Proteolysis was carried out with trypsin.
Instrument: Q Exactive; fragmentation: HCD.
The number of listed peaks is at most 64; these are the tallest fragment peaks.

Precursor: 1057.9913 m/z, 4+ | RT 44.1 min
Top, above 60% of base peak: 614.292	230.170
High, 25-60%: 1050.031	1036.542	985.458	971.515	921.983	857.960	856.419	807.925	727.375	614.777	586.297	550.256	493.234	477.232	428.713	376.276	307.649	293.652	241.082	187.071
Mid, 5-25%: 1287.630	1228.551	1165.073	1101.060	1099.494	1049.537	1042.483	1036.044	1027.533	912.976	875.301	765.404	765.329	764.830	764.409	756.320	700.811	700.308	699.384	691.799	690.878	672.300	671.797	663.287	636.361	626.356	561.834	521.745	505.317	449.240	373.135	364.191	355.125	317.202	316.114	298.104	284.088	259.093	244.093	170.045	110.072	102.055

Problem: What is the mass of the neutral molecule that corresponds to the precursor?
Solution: (m/z − 1.00728) × 4 = 4227.936 Da.

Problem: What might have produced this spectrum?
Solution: {"(tmt)-SC(cam)HLEEGGENGEEGGEEEEVEVSFEEK(tmt)EMEK(tmt)": 0.99}

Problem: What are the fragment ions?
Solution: 376.276: y1, 505.317: y2, 636.361: y3, 765.404: y4, 561.834: y5(2+), 626.356: y6(2+), 690.878: y7(2+), 764.409: y8(2+), 807.925: y9(2+), 921.983: y11(2+), 971.515: y12(2+), 1036.044: y13(2+), 1165.073: y15(2+), 317.202: b1, 477.232: b2, 614.292: b3, 307.649: b3(2+), 727.375: b4, 364.191: b4(2+), 856.419: b5, 428.713: b5(2+), 985.458: b6, 493.234: b6(2+), 1042.483: b7, 521.745: b7(2+), 1099.494: b8, 550.256: b8(2+), 1228.551: b9, 614.777: b9(2+), 671.797: b10(2+), 700.308: b11(2+), 764.830: b12(2+), 912.976: y11-18(2+), 663.287: b10-17(2+), 691.799: b11-17(2+), 756.320: b12-17(2+), 449.240: a2, 586.297: a3, 699.384: a4, 187.071: EG internal, 241.082: EE-18 internal, 244.093: EN internal, 259.093: EE internal, 298.104: EEG-18 internal, 316.114: EEG internal, 373.135: EEGG internal, 102.055: immonium E, 110.072: immonium H, 230.170: intact tag, 672.300: b10(2+) iso1, 700.811: b11(2+) iso1, 765.329: b12(2+) iso1

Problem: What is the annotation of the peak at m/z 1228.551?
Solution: m/z 1228.551 corresponds to b9, i.e. the first 9 residues (SCHLEEGGE), charge 1+.

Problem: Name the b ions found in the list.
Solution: b1, b2, b3, b4, b5, b6, b7, b8, b9, b10, b11 and b12.